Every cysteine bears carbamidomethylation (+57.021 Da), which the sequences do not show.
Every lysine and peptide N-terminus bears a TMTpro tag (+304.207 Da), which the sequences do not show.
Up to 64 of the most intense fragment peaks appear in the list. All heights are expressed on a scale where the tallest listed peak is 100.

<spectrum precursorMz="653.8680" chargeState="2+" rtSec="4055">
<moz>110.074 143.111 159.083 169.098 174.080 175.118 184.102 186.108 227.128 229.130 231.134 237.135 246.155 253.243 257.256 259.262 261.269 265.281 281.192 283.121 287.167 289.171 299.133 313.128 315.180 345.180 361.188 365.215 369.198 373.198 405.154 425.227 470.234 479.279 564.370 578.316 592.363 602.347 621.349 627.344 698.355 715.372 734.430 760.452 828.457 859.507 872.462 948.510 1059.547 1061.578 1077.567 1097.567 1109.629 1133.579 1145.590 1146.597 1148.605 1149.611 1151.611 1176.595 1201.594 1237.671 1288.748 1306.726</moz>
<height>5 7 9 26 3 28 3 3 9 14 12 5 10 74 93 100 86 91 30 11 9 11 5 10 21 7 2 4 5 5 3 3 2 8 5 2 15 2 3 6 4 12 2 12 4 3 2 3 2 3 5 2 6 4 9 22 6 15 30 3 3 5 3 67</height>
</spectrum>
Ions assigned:
  1306.726 p
  175.118 y1
  592.363 b3
  229.130 y2-NH3
  715.372 y7
  760.452 b5
  246.155 y2
  479.279 b2
  564.370 a3
  698.355 y7-NH3
  828.457 y8
  1061.578 b8
  361.188 y3
Best match: SSLPAVSDAR [90%]
Calculated monoisotopic mass: 1305.7213 Da
Precursor error: +0.1 ppm
Matched intensity: 19%
Bonds covered: 6 of 9
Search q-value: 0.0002
Protein match: Wiskott-Aldrich syndrome protein family member (Wasf2, A0A8C2QMD2)
Protein positions: 426-435
Observed mass: 1305.721 Da
Order taken from the database: S1-S2, P4-A5, V6-S7

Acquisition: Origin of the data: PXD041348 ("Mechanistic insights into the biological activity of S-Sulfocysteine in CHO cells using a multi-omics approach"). The analysed material came from Cricetulus griseus. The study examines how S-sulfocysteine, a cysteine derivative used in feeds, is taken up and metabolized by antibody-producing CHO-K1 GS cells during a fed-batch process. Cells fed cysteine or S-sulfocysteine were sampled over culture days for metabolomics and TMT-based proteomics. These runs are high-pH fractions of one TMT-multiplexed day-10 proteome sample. Protease: trypsin. Mass spectrometer used: timsTOF Pro.